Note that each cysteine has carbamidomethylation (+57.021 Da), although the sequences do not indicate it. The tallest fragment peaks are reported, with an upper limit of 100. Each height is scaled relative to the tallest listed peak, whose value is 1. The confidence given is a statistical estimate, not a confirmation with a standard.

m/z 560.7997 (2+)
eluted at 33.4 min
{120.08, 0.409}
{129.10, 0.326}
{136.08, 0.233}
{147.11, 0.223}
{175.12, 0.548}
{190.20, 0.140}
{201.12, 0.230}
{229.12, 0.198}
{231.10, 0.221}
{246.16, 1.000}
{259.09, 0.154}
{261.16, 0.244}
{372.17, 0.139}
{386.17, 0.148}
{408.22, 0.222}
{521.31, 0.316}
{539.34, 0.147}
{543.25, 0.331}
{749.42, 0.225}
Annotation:
mz,ion
120.08,Imm-F
129.10,y1-H2O
147.11,y1
231.10,a2
259.09,b2
261.16,y2
372.17,b3
408.22,y3
521.31,y4
749.42,y6
Proposed peptide: EELDILFNK
Certainty: confident, 99%
Modifications: none | Precursor error: +3.3 ppm | Cleavages seen: 6 of 8 | Residues whose order the peaks leave open: D4-I5

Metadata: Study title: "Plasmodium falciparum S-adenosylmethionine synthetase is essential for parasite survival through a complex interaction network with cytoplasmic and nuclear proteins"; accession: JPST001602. Recorded for this sample: organism: Plasmodium falciparum; strain: NF54; extract: streptavidin pull-down of biotinylated proteins; method: nanoLC-MS/MS Orbitrap Exploris 480 DDA positive mode. Proteolysis: trypsin. Fragmentation used: HCD.